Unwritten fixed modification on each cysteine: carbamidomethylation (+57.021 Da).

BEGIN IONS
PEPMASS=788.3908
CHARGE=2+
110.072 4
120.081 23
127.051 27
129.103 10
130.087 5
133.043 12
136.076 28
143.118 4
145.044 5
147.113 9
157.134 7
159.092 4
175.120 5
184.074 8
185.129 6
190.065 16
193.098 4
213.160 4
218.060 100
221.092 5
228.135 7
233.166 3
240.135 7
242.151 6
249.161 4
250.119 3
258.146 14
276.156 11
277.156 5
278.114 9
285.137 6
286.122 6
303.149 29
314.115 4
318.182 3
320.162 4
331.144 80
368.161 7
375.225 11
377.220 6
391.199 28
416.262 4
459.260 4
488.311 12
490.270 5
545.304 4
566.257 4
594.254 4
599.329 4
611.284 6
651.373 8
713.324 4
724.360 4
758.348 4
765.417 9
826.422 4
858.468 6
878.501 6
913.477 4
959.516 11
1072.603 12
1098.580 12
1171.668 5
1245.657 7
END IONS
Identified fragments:
  120.081 imm F
  129.103 y(1)-H2O
  130.087 y(1)-NH3
  133.043 a(1)
  136.076 imm Y
  147.113 y(1)
  190.065 a(2)
  193.098 int(GY-CO)
  213.160 int(LV)
  218.060 b(2)
  221.092 int(GY)
  228.135 int(IN)
  249.161 int(YI-CO)
  250.119 int(NY-CO)
  258.146 y(2)-H2O
  276.156 y(2)
  277.156 int(YI)
  278.114 int(NY)
  303.149 a(3)
  318.182 int(GIF)
  331.144 b(3)
  368.161 int(FGY)
  375.225 y(3)
  391.199 int(YIN)
  488.311 y(4)
  490.270 int(NYLV)
  651.373 y(5)
  765.417 y(6)
  878.501 y(7)
  1098.580 y(9)
  1245.657 y(10)
Likeliest peptide: CGIFGYINYLVEK
Assignment confidence: very likely
Chemical formula: C74H110N16O20S; Calculated mass: 1574.7803 Da; Bonds covered: 10 of 12; Neutral mass: 1574.767 Da

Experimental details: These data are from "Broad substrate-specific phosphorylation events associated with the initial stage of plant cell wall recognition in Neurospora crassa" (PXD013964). The sample originates from Neurospora crassa. The peptides come from proteins digested with trypsin. The instrument in this experiment was Q Exactive.